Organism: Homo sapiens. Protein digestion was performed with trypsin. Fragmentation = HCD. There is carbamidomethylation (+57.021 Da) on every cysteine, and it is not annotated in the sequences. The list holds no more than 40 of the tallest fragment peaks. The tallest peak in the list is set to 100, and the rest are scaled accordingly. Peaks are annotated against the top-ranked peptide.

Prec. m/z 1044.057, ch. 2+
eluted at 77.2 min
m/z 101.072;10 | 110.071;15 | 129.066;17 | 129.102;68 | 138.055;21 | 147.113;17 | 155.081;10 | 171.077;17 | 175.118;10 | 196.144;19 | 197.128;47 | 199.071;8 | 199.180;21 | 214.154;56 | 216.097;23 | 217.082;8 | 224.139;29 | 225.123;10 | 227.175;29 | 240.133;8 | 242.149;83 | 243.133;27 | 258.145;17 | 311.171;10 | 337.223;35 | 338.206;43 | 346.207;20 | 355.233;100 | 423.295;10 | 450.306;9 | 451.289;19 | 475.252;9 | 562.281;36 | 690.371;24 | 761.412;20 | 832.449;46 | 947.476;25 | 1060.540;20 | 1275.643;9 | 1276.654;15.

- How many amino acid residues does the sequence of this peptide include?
  It has 19 residues.

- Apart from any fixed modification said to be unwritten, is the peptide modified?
  No modification to report.

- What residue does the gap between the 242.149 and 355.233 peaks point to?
  The gap amounts to 113.084; the matching residue is leucine or isoleucine (L/I) at residue mass 113.084.

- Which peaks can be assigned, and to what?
  a_1: 101.072
y_1-H2O: 129.102
y_1: 147.113
internal ES-H2O: 199.071
internal LL-CO: 199.180
a_2: 214.154
internal SQ: 216.097
internal ES: 217.082
b_2-H2O: 224.139
b_2-NH3: 225.123
internal LL: 227.175
b_2: 242.149
internal LE: 243.133
y_2-NH3: 258.145
b_3-H2O: 337.223
b_3-NH3: 338.206
y_3: 346.207
b_3: 355.233
b_4-H2O: 450.306
b_4-NH3: 451.289
y_4: 475.252
y_5: 562.281
y_6: 690.371
y_7: 761.412
y_8: 832.449
y_9: 947.476
y_12: 1275.643

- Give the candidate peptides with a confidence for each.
  QLLLESQSQLDAAKSEAQK 0.99

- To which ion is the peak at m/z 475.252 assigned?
  m/z 475.252: y_4, the last 4 residues (EAQK), charge 1+.

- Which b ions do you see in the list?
  b2 and b3.

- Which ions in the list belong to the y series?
  y1, y3, y4, y5, y6, y7, y8, y9 and y12.

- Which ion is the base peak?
  m/z: 355.233 | Ion: b_3 | Description: the first 3 residues (QLL), charge 1+